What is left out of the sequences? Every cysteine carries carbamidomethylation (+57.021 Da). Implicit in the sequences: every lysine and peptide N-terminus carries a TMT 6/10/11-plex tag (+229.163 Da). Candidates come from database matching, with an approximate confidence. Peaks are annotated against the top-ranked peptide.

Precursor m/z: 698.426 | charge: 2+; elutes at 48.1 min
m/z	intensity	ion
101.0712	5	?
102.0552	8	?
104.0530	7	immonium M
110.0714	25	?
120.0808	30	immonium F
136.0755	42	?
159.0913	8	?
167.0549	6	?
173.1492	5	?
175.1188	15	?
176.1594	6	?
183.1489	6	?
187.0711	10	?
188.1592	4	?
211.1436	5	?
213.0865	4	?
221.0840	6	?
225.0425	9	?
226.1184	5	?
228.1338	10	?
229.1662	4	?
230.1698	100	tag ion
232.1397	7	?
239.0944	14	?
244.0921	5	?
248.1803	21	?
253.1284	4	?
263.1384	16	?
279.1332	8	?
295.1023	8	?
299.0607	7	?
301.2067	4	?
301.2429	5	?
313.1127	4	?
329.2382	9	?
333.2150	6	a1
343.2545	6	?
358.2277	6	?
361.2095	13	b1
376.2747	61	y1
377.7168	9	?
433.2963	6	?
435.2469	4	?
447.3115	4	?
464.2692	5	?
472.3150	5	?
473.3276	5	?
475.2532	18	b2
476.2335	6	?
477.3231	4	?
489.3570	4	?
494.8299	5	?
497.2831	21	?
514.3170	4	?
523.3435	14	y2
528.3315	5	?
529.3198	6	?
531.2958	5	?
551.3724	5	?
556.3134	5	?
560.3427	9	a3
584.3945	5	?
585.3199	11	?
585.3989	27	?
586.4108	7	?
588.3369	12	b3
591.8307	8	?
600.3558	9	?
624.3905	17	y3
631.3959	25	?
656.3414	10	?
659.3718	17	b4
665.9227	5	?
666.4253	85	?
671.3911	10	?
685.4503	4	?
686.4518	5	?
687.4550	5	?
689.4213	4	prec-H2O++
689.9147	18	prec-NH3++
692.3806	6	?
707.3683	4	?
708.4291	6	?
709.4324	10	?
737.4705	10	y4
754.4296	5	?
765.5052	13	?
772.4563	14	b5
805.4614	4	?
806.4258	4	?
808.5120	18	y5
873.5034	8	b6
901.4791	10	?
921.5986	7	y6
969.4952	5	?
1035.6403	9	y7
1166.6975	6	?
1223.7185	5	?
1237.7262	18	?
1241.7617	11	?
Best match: MNIAITFK (very high)
Mods: only the fixed ones | Chemical formula: C59[13C]8H112N12[15N]2O15S | Theoretical neutral mass: 1394.8361 Da | Backbone bonds with an ion: 7 of 7 | Source protein: Ribosome hibernation promoting factor (raiA, A0A6P1ZEK0) | Species: Oceanidesulfovibrio marinus

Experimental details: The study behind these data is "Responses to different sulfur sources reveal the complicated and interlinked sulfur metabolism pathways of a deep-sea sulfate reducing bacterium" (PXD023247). Taxonomy: Oceanidesulfovibrio marinus. The sample: run type: fraction series; strain: CS1; material: cells. Proteins were cut into peptides with trypsin. Mass spectrometer Q Exactive Plus, fragmentation HCD.